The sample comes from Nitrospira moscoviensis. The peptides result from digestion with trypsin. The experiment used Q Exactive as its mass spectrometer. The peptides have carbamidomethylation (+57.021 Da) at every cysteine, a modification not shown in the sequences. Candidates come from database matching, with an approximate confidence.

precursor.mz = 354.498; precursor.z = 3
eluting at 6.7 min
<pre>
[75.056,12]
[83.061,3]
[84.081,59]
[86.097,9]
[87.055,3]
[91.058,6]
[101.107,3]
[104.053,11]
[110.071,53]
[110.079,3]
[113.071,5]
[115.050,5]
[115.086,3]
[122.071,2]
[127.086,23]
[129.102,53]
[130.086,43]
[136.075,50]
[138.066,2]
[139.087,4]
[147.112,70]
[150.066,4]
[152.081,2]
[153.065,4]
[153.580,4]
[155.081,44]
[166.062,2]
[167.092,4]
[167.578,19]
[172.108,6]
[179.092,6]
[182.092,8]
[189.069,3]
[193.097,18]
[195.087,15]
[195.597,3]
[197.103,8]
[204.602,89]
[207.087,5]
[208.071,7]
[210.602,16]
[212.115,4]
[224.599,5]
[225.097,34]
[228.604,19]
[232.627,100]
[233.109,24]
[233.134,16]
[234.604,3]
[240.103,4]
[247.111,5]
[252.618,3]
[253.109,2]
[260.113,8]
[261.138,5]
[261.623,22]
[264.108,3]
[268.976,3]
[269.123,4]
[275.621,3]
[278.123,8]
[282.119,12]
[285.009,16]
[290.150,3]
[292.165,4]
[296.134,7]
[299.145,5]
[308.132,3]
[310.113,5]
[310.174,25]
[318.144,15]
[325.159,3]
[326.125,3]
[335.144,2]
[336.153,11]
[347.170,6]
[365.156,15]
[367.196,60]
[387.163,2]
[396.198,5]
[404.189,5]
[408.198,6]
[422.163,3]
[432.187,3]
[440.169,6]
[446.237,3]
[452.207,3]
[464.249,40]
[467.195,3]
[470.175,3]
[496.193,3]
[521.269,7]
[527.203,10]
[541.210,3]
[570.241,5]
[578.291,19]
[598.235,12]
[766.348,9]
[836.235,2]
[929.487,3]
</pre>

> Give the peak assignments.
147.112 y(1) +K | 310.174 y(2) +Y | 367.196 y(3) +G | 464.249 y(4) +P | 232.627 y(4)²⁺ | 521.269 y(5) +G | 261.138 y(5)²⁺ | 578.291 y(6) +G | 766.348 y(8) +GM | 452.207 y(9)²⁺ +H | 296.134 b(3) +ASH | 541.210 b(6) +GMG | 598.235 b(7) +G | 129.102 y(1)-H2O | 130.086 y(1)-NH3 | 292.165 y(2)-H2O | 446.237 y(4)-H2O | 278.123 b(3)-H2O | 335.144 b(4)-H2O | 570.241 a(7) | 87.055 GG-CO internal | 115.050 GG internal | 127.086 GP-CO internal | 155.081 GP internal | 167.092 HG-CO internal | 189.069 GM internal | 195.087 HG internal | 197.103 SH-CO internal | 207.087 SH-H2O internal | 225.097 SH internal | 264.108 SHG-H2O internal | 269.123 GGPG internal | 282.119 SHG internal | 318.144 PGY internal | 326.125 HGM internal | 84.081 imm(K-NH3) | 101.107 imm(K) | 104.053 imm(M) | 110.071 imm(H) | 136.075 imm(Y)

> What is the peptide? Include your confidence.
  ASHGMGGPGYK - 99%

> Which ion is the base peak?
m/z 232.627: y(4)²⁺, the last 4 residues (PGYK), charge 2+.

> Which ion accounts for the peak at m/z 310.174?
Ion y(2) is the peak at m/z 310.174: the last 2 residues (YK), charge 1+.

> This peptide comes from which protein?
Peptidyl-prolyl cis-trans isomerase (ppiB, A0A0K2GAE0), residues 76 to 86.

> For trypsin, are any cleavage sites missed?
No missed sites.